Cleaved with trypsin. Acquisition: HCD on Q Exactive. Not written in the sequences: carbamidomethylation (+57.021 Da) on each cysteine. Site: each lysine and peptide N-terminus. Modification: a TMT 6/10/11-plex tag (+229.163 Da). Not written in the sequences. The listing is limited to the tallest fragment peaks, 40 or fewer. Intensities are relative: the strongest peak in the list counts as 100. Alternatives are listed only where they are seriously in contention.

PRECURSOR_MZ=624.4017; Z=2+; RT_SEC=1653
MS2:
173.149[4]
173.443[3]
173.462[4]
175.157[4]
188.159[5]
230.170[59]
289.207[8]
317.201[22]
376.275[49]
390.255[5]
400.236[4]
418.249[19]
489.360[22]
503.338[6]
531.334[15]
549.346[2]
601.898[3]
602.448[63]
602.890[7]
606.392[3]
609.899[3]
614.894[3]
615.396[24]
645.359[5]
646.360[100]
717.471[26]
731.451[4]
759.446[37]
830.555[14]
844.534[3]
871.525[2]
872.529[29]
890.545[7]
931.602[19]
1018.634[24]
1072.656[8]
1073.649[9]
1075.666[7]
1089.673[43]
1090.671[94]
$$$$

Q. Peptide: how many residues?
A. Residues: 7.

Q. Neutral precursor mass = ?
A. First m/z − 1.00728, then × 2: 1246.789 Da.

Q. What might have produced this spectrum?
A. STLDLLK
Reliability: high, 99%

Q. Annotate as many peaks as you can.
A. 230.170 = whole tag, 289.207 = a1, 317.201 = b1, 376.275 = y1, 390.255 = a2, 400.236 = b2-H2O, 418.249 = b2, 489.360 = y2, 503.338 = a3, 531.334 = b3, 602.448 = y3, 615.396 = p-H2O++, 646.360 = b4, 717.471 = y4, 731.451 = a5, 759.446 = b5, 830.555 = y5, 844.534 = a6, 872.529 = b6, 931.602 = y6

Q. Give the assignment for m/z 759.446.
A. At m/z 759.446 the ion is b5, which denotes the first 5 residues (STLDL), charge 1+.

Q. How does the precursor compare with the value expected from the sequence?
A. Since the calculated m/z is 624.4024, the error works out to -1.1 ppm.

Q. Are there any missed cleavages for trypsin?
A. Count: 0.

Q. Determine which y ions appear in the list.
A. y1, y2, y3, y4, y5 and y6.